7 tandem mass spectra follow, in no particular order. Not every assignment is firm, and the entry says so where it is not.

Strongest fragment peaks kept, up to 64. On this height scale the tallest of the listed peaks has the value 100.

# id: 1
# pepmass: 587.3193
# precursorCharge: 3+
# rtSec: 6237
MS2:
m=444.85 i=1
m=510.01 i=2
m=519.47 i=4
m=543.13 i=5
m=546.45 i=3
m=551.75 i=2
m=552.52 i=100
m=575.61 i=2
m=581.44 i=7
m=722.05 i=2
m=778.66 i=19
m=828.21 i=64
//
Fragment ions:
722.05,b11++
778.66,b12++
828.21,b13++
581.44,parent-H2O+++
ID: (tmt)-LTTPTYGDLNHLVS
Reliability: toss-up, 60%

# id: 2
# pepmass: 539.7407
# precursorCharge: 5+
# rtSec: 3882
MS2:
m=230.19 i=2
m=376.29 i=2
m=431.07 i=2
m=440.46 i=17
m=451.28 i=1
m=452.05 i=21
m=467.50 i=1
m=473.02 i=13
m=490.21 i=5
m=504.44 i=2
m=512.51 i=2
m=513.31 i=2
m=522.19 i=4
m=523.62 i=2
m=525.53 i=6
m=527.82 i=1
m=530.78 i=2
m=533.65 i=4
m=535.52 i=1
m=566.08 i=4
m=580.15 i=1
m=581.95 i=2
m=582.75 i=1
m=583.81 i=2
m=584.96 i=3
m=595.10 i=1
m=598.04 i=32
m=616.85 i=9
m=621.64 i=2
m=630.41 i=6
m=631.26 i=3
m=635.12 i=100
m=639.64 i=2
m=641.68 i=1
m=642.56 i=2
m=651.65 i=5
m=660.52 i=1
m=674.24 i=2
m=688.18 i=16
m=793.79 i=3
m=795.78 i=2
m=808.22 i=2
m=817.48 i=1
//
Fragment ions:
566.08,y6++
688.18,y8++
598.04,y11+++
452.05,b4++
525.53,b5++
581.95,b6++
440.46,b7+++
473.02,y4++ or b8+++
ID: (tmt)-SK(tmt)LDFLRPFSVPNK(tmt)K(tmt) selected as M+2
Reliability: near certain, 99%
Modifications: a TMT 6/10/11-plex tag on the N-terminus, a TMT 6/10/11-plex tag on K2, a TMT 6/10/11-plex tag on K14 and a TMT 6/10/11-plex tag on K15
Calculated monoisotopic mass: 2691.6611 Da
Bond coverage: 5 of 14
Order not shown by the fragments: S1-D4, P8-F9, S10-K15

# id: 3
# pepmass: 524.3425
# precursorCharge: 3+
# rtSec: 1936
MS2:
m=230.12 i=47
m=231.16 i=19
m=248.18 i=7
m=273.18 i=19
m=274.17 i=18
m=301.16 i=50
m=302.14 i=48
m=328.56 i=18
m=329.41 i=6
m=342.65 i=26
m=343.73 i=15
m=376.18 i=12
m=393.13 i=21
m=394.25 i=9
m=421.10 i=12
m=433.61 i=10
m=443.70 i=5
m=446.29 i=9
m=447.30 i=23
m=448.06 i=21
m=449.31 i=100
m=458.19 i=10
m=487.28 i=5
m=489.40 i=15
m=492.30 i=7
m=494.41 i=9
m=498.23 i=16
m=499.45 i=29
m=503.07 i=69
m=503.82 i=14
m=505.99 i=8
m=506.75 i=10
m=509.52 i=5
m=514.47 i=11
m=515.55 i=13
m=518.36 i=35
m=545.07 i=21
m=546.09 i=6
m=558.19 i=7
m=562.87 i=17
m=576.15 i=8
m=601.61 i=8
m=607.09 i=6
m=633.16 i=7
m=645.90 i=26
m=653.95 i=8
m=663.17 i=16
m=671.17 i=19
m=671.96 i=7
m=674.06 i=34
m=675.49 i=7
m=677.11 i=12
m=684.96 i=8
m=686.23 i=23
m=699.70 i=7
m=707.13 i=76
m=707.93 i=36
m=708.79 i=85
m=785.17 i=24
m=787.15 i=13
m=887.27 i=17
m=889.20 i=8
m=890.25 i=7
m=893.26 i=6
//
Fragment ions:
449.31,y7++
458.19,b2
506.75,b7++
393.13,y6++ or b5++
ID: (tmt)-IDLTLLNRLLR selected as M+2
Reliability: likely, 65%
Competing matches: (tmt)-PK(tmt)PITEAK(tmt) [long shot, 10%]

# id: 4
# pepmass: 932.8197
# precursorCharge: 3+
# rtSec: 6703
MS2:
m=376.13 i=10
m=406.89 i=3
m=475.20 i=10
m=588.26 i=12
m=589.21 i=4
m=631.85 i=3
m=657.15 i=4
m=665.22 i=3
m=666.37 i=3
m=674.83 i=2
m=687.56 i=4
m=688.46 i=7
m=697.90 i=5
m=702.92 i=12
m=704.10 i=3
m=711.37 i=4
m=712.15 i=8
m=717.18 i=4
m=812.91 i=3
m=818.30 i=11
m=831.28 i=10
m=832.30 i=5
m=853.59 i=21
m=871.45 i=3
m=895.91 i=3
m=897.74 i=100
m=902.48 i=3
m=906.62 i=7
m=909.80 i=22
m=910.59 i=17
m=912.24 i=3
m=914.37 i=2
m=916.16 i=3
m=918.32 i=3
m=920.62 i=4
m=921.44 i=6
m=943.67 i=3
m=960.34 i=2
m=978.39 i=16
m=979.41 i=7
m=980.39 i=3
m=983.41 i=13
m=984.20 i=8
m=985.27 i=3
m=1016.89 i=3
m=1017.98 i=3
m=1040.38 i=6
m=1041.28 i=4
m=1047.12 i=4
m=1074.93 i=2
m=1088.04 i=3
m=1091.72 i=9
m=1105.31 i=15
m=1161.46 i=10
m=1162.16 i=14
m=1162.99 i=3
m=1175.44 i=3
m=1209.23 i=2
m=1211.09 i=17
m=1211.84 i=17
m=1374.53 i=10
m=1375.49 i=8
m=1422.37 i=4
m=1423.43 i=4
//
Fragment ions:
376.13,y1
475.20,y2
588.26,y3
831.28,y5
978.39,y6
1091.72,y7
1374.53,y10
665.22,b4
1175.44,b8
631.85,b9++
818.30,b12++
853.59,b13++
909.80,b14++
983.41,b15++
1040.38,b16++
1105.31,b17++
1161.46,b18++
1211.09,b19++
960.34,y6-H2O
702.92,b10-H2O++
589.21,y3 isotope
832.30,y5 isotope
979.41,y6 isotope
1375.49,y10 isotope
ID: (tmt)-AAH(cam)VFFTDSC(cam)PDALFNELVK(tmt)
Reliability: likely, 65%

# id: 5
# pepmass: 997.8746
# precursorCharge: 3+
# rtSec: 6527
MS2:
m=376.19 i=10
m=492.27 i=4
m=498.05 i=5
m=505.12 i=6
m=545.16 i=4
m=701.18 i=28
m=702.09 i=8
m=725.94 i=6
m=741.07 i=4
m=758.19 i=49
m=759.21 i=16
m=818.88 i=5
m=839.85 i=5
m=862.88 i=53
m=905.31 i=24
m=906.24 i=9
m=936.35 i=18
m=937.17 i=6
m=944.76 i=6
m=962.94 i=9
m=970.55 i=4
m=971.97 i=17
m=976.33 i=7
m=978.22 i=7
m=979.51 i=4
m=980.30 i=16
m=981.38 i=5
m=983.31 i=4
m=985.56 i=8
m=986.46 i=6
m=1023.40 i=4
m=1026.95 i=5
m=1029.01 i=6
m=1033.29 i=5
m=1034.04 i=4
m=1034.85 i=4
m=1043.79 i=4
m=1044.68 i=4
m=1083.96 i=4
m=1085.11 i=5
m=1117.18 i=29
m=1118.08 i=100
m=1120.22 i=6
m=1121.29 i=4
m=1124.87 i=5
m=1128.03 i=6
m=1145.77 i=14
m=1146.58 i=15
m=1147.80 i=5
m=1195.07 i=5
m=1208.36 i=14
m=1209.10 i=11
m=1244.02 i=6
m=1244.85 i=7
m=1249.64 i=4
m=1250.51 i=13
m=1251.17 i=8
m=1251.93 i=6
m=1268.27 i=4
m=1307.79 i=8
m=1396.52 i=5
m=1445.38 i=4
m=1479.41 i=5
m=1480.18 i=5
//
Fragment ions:
376.19,y1
505.12,y2
701.18,y4
758.19,y5
905.31,y6
545.16,b3
1396.52,b11
862.88,b14++
936.35,b15++
980.30,b16++
1118.08,b18++
1146.58,b19++
1244.02,b21++
1250.51,y9-NH3
1023.40,b8-H2O
702.09,y4 isotope
759.21,y5 isotope
906.24,y6 isotope
ID: (tmt)-N(deam)LSPVVSNELLEQAFSQFGPVEK(tmt)
Reliability: likely, 65%
Competing matches: (tmt)-NLSPVVSN(deam)ELLEQAFSQFGPVEK(tmt) [long shot, 25%]

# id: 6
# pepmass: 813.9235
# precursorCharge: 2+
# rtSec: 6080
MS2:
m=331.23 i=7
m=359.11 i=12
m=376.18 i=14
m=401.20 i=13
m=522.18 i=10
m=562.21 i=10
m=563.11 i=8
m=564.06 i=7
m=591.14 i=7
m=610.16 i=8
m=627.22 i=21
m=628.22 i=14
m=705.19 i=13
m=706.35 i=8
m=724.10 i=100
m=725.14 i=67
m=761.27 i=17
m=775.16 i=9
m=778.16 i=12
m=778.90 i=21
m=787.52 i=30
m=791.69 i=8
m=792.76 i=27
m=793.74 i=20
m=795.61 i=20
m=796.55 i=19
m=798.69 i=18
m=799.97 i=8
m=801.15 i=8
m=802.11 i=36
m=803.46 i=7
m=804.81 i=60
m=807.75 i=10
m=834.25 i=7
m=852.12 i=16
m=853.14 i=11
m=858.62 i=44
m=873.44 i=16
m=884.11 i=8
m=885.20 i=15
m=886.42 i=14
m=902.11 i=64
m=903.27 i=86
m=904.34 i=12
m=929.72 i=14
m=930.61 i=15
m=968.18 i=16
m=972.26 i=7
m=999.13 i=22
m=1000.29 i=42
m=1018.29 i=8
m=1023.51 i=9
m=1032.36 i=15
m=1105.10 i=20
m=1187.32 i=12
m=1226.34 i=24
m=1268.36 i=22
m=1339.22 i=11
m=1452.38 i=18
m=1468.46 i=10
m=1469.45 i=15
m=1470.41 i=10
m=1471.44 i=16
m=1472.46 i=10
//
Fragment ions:
401.20,y3
627.22,y5
902.11,y7
359.11,b1
522.18,b2
724.10,b4
852.12,b5
999.13,b6
610.16,y5-NH3
885.20,y7-NH3
1000.29,y8-NH3
591.14,b3-H2O
834.25,b5-H2O
331.23,a1
853.14,b5 isotope
ID: (tmt)-EYSDQFPEILR selected as M+1
Reliability: likely, 65%
Competing matches: (tmt)-EYSDQ(deam)FPEILR [long shot, 30%]

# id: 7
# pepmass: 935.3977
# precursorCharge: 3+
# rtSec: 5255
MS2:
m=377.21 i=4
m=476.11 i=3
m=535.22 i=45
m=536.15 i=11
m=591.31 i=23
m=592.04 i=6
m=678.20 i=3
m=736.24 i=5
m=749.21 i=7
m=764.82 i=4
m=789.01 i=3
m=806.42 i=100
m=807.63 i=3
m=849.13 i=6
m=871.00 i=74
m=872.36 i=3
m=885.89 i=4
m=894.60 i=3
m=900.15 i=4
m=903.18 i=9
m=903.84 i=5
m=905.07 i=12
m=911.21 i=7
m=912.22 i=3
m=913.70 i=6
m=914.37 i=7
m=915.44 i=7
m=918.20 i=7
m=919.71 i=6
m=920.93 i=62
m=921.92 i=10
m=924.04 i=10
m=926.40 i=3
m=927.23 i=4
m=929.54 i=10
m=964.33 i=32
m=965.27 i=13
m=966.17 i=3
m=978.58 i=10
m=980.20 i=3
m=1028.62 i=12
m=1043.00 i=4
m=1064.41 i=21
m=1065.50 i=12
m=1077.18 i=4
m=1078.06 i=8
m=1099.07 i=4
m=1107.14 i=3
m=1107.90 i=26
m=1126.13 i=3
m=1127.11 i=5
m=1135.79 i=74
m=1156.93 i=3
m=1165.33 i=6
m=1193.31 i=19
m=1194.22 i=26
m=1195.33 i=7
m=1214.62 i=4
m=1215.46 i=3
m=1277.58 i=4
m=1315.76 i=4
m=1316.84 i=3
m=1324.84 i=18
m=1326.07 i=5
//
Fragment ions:
535.22,y4
749.21,y6
1064.41,y9
678.20,y12++
806.42,y15++
920.93,y18++
978.58,y19++
1043.00,y20++
1107.90,y21++
1214.62,y23++
377.21,b1
476.11,b2
591.31,b3
964.33,b6
1193.31,b9
871.00,b15++
1028.62,b18++
1078.06,b19++
1135.79,b20++
929.54,parent-H2O+++
536.15,y4 isotope
965.27,b6 isotope
1065.50,y9 isotope
ID: (tmt)-FVDEEDGGDGQAGPDEGEVDSC(cam)LR with a sodium ion in place of a proton (+21.982 Da) (unlocalised)
Reliability: very likely, 90%

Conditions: Species sampled: Mus musculus. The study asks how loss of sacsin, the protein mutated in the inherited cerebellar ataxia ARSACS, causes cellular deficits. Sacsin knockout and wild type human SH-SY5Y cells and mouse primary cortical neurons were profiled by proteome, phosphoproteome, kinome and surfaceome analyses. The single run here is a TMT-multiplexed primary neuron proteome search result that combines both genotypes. Protease: trypsin. Precursor fragmentation: CID. Fragment m/z values are accurate only to about 0.5.